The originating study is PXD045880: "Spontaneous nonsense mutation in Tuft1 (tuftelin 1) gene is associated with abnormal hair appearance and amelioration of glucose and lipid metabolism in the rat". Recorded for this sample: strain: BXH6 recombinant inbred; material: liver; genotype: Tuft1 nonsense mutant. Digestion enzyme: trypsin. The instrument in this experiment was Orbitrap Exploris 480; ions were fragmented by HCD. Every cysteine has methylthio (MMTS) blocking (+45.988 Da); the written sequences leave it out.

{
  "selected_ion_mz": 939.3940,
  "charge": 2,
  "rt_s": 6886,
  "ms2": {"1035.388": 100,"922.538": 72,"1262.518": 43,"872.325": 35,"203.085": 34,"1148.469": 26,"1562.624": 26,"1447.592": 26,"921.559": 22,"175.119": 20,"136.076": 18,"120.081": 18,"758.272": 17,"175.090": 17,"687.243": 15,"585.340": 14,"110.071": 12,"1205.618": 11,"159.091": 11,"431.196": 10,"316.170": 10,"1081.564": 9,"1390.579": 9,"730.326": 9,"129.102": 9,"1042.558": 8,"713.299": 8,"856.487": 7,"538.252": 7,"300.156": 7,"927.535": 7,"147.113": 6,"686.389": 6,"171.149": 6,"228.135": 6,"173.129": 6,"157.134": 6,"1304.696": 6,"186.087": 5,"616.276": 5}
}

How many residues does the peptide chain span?
16 residues in total.

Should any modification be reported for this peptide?
Negative.

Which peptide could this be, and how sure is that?
MALDGQNIYNACCTLR 99%

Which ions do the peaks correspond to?
y1 = 175.12; y4 = 538.25; y5 = 687.24; y6 = 758.27; y7 = 872.33; y8 = 1035.39; y9 = 1148.47; y10 = 1262.52; y11 = 1390.58; y12 = 1447.59; y13 = 1562.62; b2 = 203.09; b3 = 316.17; b4 = 431.20; b6 = 616.28; b7 = 730.33; b7-NH3 = 713.30; a2 = 175.09; internal-GQ = 186.09; internal-NI = 228.14; internal-ALD = 300.16; Imm-Y = 136.08

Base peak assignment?
The annotation at m/z 1035.388 is y8, which stands for the last 8 residues (YNACCTLR), charge 1+.